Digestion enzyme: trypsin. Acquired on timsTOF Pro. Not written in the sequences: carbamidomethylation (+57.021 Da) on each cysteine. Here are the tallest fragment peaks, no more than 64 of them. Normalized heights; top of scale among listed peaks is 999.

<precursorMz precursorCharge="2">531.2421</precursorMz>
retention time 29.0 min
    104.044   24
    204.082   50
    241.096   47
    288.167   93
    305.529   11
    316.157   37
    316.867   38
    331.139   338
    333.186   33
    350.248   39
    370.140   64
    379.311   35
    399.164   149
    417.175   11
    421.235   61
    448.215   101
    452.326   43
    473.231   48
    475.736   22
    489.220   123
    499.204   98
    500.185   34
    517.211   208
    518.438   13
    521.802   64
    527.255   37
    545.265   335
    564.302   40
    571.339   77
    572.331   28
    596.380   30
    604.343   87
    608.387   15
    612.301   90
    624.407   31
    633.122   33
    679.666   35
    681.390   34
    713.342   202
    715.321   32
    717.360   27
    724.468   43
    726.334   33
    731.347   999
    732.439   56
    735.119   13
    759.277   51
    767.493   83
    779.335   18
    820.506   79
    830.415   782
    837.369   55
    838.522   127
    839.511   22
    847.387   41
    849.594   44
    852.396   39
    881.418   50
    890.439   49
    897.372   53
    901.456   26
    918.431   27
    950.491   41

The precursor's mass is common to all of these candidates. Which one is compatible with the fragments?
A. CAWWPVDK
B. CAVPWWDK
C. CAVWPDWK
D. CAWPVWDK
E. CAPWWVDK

Result: C, CAVWPDWK.

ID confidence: confident
Fragment matches: 204.082 is a2; 316.157 is y2-NH3; 331.139 is b3; 333.186 is y2; 399.164 is int WPD; 448.215 is y3; 489.220 is a4; 499.204 is b4-H2O; 517.211 is b4; 527.255 is y4-H2O; 545.265 is y4; 713.342 is y5-H2O; 731.347 is y5; 830.415 is y6; 897.372 is b7-H2O; 901.456 is y7